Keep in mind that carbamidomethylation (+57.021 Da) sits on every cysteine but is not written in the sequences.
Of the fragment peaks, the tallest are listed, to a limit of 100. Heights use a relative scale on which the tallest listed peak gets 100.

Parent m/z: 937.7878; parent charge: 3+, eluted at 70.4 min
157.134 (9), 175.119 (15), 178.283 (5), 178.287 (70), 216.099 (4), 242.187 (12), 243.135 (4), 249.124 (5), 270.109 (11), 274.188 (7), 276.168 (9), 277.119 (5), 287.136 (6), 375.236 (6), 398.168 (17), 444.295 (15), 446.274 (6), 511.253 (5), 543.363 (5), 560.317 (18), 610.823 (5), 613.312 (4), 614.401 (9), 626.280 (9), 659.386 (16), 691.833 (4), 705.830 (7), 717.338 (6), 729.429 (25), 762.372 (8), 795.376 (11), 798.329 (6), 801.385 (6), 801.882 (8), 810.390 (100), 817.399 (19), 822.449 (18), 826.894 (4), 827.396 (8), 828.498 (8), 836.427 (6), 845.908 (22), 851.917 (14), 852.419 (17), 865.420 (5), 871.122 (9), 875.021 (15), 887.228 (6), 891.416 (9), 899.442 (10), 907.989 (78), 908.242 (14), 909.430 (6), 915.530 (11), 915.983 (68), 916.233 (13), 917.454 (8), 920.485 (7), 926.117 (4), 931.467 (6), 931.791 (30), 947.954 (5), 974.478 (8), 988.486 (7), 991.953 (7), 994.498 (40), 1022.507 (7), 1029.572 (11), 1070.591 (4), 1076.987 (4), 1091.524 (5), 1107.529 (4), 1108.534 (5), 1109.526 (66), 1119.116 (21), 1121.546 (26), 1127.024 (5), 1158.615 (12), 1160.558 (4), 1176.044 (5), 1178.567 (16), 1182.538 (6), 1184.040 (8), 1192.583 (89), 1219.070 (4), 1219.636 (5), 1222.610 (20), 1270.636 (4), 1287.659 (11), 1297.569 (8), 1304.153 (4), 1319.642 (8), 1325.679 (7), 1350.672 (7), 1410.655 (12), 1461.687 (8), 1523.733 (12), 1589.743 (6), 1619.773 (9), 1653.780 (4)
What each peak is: no assignments
ID: unidentified
Neutral mass: 2810.342 Da

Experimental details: Sampled organism(s): Escherichia coli. Conditions of this sample: fraction: peptide SEC fraction 7. Digestion: trypsin. The fragmentation method was HCD, and the measurements were made on Orbitrap Fusion Lumos.